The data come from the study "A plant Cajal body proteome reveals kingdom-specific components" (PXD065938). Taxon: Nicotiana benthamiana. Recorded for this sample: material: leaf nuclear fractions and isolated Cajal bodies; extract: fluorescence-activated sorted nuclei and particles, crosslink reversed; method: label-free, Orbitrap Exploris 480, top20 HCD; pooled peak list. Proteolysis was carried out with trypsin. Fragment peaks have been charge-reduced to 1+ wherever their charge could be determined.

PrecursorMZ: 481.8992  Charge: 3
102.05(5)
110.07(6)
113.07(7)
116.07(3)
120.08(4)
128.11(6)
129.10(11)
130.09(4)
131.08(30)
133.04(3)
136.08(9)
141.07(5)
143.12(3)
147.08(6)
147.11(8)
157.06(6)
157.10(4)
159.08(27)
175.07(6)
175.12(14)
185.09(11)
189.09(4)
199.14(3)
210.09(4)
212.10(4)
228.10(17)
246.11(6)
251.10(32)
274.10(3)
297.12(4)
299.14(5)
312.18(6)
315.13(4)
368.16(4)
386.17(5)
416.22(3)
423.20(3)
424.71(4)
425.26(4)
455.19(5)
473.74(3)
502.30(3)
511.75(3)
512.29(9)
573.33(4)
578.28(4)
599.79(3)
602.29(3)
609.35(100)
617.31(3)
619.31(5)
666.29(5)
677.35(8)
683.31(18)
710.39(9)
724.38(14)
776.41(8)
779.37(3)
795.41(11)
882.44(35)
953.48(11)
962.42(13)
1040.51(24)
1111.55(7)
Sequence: ASSSASASADPSLHR - very high, 99%
Modifications: none; Calculated monoisotopic mass: 1442.6750 Da; Explained intensity: 63%; Bonds covered: 13 of 14; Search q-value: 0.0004; Measured neutral mass: 1442.676 Da
Annotated peaks:
- H immonium, 110.07
- a2, 131.08
- b2-H2O, 141.07
- internal SS-CO, 147.08
- internal SS-H2O, 157.06
- internal PS-CO, 157.10
- b2, 159.08
- internal SS, 175.07
- y1, 175.12
- internal PS, 185.09
- b3-H2O, 228.10
- b3, 246.11
- internal SAD, 274.10
- y2, 312.18
- b4-H2O, 315.13
- b5-H2O, 386.17
- y3, 425.26
- y10-H2O++, 511.75
- y4, 512.29
- y12++, 599.79
- y5, 609.35
- y6, 724.38
- y7, 795.41
- y8, 882.44
- y9, 953.48
- y10, 1040.51
- y11, 1111.55